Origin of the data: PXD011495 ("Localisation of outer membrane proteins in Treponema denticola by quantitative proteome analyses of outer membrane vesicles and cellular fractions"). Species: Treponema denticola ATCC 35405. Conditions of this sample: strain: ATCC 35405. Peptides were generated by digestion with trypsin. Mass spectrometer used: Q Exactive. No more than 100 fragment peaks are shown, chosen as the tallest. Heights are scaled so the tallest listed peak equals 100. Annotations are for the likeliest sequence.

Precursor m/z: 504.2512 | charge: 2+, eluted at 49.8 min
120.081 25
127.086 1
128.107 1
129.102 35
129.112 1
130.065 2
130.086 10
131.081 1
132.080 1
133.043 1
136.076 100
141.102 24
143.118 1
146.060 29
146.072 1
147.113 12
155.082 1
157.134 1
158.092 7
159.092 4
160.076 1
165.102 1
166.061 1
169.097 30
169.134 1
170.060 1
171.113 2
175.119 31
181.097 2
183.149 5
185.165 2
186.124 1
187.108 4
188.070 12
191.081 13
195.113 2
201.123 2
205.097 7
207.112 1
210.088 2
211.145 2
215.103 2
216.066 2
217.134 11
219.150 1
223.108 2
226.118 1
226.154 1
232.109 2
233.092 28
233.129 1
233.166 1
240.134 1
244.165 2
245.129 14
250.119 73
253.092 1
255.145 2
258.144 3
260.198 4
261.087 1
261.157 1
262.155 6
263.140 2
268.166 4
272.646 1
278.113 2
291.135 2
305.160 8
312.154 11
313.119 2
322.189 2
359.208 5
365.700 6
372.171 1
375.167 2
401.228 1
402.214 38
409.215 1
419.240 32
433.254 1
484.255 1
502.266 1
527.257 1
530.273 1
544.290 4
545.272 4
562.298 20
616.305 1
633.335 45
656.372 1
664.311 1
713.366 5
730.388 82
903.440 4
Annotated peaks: 120.081 immonium F; 129.112 immonium R; 136.076 immonium Y; 141.102 internal PA-CO; 158.092 y(1)-NH3; 169.097 internal PA; 175.119 y(1); 187.108 internal AE(me)-CO; 215.103 internal AE(me); 217.134 internal PF-CO; 245.129 internal PF; 250.119 a(2); 261.087 b(2)-NH3; 272.646 y(4)-H2O²⁺; 278.113 b(2); 305.160 y(2)-NH3; 312.154 internal PAE(me); 322.189 y(2); 365.700 y(6)²⁺; 375.167 b(3); 401.228 y(3)-H2O; 402.214 y(3)-NH3; 419.240 y(3); 544.290 y(4)-H2O; 545.272 y(4)-NH3; 562.298 y(4); 616.305 y(5)-NH3; 633.335 y(5); 713.366 y(6)-NH3; 730.388 y(6)
Top hit: NYPAE(me)PFR
Confidence: fairly confident
Formula: C47H66N12O13
Calculated mass: 1006.4872 Da
Explained intensity: 70%
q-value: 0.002
Organism: Treponema denticola
Residues whose order the peaks leave open: N1-Y2